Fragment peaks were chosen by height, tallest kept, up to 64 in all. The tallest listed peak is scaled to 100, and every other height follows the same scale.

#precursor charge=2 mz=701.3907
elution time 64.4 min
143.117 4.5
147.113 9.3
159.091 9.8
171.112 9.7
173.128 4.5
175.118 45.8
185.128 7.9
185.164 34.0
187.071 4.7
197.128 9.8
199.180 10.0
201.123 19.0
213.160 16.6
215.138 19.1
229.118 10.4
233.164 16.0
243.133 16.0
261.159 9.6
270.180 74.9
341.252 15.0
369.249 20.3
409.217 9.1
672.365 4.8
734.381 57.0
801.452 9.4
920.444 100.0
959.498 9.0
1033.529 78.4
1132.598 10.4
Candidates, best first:
  VGIVIGEPLDFSR | 99%
Mods: none; Chemical formula: C64H104N16O19; Monoisotopic mass: 1400.7664 Da; Precursor mass error: +0.3 ppm; Matched intensity: 79%; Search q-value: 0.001; Observed mass: 1400.767 Da; Order not shown by the fragments: V1-I3, G6-E7, P8-D10, F11-S12
Identified fragments:
internal GI-CO	143.117
internal GI	171.112
y1	175.118
internal IV-CO	185.164
internal GE	187.071
internal LD-CO	201.123
internal IV	213.160
internal LD	229.118
b3	270.180
a4	341.252
b4	369.249
y3	409.217
y6	734.381
y8	920.444
y9	1033.529
y10	1132.598

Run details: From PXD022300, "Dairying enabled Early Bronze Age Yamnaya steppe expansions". The enzyme used for digestion was trypsin. The experiment used Q Exactive HF as its mass spectrometer.